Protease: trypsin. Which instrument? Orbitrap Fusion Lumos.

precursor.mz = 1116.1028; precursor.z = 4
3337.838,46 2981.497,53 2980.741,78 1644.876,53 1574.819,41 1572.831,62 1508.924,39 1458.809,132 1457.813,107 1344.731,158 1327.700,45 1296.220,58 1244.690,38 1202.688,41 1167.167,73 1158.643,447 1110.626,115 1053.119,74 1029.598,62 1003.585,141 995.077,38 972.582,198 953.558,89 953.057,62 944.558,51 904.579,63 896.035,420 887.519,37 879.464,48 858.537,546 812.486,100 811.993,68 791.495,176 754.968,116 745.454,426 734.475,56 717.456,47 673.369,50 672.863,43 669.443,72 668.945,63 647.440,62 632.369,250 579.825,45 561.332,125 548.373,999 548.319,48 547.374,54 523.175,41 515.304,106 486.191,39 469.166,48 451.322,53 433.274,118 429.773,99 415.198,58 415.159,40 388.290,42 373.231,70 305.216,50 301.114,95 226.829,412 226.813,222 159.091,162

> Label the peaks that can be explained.
451.32: y_1
548.37: y_2
647.44: y_3
734.48: y_4
791.50: y_5
904.58: y_6
668.95: y_7^2
1508.92: y_9
754.97: y_9^2
811.99: y_10^2
896.04: y_12^2
953.06: y_13^2
1003.59: y_14^2
1053.12: y_15^2
1110.63: y_16^2
1167.17: y_17^2
1202.69: y_18^2
433.27: b_1
561.33: b_2
632.37: b_3
745.45: b_4
858.54: b_5
972.58: b_6
1029.60: b_7
1158.64: b_8
1344.73: b_9
1457.81: b_10
1572.83: b_11
887.52: y_12-17^2
995.08: y_14-17^2
1327.70: b_9-17
717.46: a_4
301.11: internal-NGE
415.16: internal-DANN
415.20: internal-WLD
159.09: imm. W
305.22: intact tag
669.44: y_7^2 13C
953.56: y_13^2 13C
1458.81: b_10 13C

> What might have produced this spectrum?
{"[+304.2071]-QQALINGEWLDANNGEAIDVTNPANGDK[+304.2071]LGSVPK[+304.2071]": 0.99}